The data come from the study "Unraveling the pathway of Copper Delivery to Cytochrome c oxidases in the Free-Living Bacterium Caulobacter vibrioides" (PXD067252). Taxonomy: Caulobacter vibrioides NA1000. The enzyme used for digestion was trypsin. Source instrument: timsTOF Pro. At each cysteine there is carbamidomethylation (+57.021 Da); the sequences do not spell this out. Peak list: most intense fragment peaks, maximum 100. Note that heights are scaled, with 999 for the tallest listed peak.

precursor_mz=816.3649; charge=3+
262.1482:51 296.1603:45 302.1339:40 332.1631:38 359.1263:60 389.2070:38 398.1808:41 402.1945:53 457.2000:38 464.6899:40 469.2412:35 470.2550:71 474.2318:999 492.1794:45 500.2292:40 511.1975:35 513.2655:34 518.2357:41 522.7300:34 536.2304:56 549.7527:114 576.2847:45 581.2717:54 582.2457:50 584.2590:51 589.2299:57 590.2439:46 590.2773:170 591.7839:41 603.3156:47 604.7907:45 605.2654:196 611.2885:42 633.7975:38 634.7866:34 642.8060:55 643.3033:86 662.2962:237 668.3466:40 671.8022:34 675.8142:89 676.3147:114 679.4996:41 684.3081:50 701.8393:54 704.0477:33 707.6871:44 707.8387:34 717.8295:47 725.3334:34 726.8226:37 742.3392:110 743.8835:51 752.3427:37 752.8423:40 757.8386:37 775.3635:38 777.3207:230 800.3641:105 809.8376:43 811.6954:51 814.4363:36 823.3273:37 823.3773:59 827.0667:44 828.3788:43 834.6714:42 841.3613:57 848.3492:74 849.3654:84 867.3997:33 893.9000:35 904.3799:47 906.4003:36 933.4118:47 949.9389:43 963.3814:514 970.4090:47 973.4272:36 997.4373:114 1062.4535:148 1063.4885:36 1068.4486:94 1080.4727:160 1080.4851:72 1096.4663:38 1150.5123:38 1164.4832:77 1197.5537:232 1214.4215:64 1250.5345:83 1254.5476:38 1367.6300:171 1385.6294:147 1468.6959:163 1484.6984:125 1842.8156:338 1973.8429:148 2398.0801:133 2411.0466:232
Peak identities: y2 +SR (262.1482), y4 +PD (474.2318), y5 +M (605.2654), y6 +G (662.2962), y7 +D (777.3207), y8 +A (848.3492), y9 +D (963.3814), y10 +V (1062.4535), y11^2 +T (582.2457), y12 +S (1250.5345), b4 (469.2412), b5 +D (584.2590), b7^2 +PN (398.1808), b9 +AM (997.4373), b10^2 +T (549.7527), b11 +V (1197.5537), b12^2 +S (642.8060), b13 +T (1385.6294), b14 +V (1484.6984), b15^2 +D (800.3641), b18 +ADG (1842.8156), b19 +M (1973.8429), y4-17 (457.2000), y10-18^2 (522.7300), b6-18^2 (332.1631), b8-17 (849.3654), b10-18 (1080.4727), b11-18^2 (590.2773), b12-18^2 (633.7975), b13-18 (1367.6300), b13-18^2 (684.3081), b12^2 isotope (643.3033)
Matches:
  KEPNDPNAMTVSTVDADGMPDSR (secure)
Modifications: none
Theoretical neutral mass: 2446.0741 Da
Precursor mass error: -0.5 ppm
Share of listed intensity explained: 58%
Backbone bonds with an ion: 15 of 22
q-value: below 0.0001
Source protein: Pyridoxine/pyridoxamine 5'-phosphate oxidase (pdxH, B8H292)
Position in protein: 49-71
Taxon: Caulobacter vibrioides